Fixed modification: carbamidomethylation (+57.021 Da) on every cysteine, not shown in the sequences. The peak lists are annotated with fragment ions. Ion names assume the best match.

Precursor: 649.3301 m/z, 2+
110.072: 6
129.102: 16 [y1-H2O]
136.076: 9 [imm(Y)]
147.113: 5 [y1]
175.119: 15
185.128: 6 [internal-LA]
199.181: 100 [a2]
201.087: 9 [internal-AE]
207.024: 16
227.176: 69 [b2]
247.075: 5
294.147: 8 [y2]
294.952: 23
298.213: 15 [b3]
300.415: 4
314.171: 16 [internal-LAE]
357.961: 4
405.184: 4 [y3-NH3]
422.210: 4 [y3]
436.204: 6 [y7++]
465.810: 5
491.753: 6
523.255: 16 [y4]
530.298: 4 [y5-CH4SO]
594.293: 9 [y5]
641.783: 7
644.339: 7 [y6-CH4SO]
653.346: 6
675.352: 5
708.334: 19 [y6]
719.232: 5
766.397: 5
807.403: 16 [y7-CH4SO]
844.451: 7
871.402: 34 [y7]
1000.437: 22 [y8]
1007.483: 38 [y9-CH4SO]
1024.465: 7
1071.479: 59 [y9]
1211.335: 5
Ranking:
1. LLAEYNATQM(ox)K: 0.99
Mods: oxidation on M10
Explained intensity: 79%
Source protein: Cyclic nucleotide-gated channel alpha-3 (CNGA3, Q16281)
Protein positions: 647-657
Precursor neutral mass: 1296.646 Da
Order not shown by the fragments: none

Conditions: The biological material was derived from Homo sapiens. Protease for the digest: trypsin. Method used for fragmentation: HCD.